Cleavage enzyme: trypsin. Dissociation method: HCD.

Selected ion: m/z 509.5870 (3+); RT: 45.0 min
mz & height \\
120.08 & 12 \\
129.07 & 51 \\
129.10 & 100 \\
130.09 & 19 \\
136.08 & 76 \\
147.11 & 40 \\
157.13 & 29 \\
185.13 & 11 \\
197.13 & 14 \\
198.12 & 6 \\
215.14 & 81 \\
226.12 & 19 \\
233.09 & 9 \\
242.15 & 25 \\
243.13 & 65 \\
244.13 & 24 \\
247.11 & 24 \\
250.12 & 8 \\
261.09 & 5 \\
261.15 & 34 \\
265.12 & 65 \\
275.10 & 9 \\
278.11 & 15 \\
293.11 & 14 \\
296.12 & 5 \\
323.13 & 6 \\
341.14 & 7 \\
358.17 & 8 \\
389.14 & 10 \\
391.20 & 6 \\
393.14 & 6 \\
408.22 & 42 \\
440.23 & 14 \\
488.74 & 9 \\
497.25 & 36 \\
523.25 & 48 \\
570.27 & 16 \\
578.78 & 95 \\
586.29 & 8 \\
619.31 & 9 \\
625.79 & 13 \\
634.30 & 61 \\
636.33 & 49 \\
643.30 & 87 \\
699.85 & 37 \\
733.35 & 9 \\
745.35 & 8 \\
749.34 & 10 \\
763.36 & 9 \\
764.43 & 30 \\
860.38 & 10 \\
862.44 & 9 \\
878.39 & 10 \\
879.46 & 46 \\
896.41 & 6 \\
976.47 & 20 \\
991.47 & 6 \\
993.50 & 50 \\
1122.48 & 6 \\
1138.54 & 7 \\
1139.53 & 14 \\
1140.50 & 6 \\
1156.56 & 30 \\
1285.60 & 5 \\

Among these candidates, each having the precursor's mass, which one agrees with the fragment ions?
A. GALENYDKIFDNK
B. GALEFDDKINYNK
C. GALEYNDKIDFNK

Best fit: C

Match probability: 99%
Peak labels: y1+ (147.11); y2+ (261.15); y3+ (408.22); y4+ (523.25); y5+ (636.33); y6+ (764.43); y7+ (879.46); y7++ (440.23); y8+ (993.50); y8++ (497.25); y9+ (1156.56); y9++ (578.78); y10+ (1285.60); y10++ (643.30); y11++ (699.85); b2+ (129.07); b3+ (242.15); y1-H2O+ (129.10); y1-NH3+ (130.09); y2-NH3+ (244.13); y3-NH3+ (391.20); y5-NH3+ (619.31); y8-NH3+ (976.47); y8-NH3++ (488.74); y9-H2O+ (1138.54); y9-NH3+ (1139.53); y9-NH3++ (570.27); y10-H2O++ (634.30); AL-CO internal (157.13); AL internal (185.13); LE-CO internal (215.14); LE internal (243.13); YN-CO internal (250.12); EY-CO internal (265.12); EY-H2O internal (275.10); YN internal (278.11); EY internal (293.11); NDK internal (358.17); YND internal (393.14); imm(F) (120.08); imm(Y) (136.08)